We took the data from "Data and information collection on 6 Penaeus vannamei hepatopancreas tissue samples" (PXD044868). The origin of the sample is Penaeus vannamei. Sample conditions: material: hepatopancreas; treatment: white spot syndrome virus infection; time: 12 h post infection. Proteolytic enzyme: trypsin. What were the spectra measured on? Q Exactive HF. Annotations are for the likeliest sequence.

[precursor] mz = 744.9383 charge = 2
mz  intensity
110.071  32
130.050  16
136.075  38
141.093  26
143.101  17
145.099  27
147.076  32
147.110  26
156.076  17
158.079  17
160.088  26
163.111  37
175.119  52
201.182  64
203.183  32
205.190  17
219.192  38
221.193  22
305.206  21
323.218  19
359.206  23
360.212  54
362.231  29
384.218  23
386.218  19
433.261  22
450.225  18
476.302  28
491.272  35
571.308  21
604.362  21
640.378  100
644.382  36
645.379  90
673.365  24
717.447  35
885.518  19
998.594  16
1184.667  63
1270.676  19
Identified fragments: 175.119 [y1], 362.231 [b1], 491.272 [b2], 604.362 [b3], 673.365 [y7], 717.447 [b4], 885.518 [y9], 998.594 [y10]
Candidate: [iTRAQ8plex]-GEILVGGPTVSR
Confidence: confident
Formula: C58[13C]7H113N18[15N]O20 | Precursor error: +0.4 ppm | Matched intensity: 18% | Backbone bonds with an ion: 6 of 11 | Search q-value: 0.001 | Protein's organism: Penaeus vannamei